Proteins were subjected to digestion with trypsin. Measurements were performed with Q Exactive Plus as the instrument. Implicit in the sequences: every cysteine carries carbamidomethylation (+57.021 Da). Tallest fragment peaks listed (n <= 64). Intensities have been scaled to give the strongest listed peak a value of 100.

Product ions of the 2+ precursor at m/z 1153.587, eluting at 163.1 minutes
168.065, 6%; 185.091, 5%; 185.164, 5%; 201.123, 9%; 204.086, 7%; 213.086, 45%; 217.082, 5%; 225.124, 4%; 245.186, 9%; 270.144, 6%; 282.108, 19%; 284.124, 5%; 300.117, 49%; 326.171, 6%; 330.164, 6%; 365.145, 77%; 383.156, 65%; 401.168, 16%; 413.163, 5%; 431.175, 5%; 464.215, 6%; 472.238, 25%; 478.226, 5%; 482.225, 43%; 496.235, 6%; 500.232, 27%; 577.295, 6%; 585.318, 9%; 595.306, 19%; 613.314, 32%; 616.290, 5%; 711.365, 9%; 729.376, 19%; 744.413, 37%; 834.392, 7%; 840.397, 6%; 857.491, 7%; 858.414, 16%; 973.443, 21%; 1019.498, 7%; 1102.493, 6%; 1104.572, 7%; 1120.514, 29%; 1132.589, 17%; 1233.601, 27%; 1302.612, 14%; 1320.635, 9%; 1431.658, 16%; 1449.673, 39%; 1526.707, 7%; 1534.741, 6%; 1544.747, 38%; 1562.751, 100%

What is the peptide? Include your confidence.
EATEGKIEDFLSELPDSTVLL
How sure: 0.99

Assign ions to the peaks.
185.09 internal-PD-CO, 201.12 internal-LS, 213.09 internal-PD, 217.08 internal-SE, 245.19 y2, 282.11 internal-PDS-H2O, 284.12 b3-H2O, 300.12 internal-PDS, 326.17 internal-LPD, 330.16 internal-LSE, 401.17 internal-PDST, 413.16 b4-H2O, 431.18 b4, 500.23 internal-PDSTV, 613.31 internal-PDSTVL, 616.29 b6, 711.37 b7-H2O, 729.38 b7, 744.41 y7, 840.40 b8-H2O, 857.49 y8, 858.41 b8, 973.44 b9, 1102.49 b10-H2O, 1120.51 b10, 1233.60 b11, 1302.61 b12-H2O, 1320.64 b12, 1431.66 b13-H2O, 1449.67 b13, 1544.75 b14-H2O, 1562.75 b14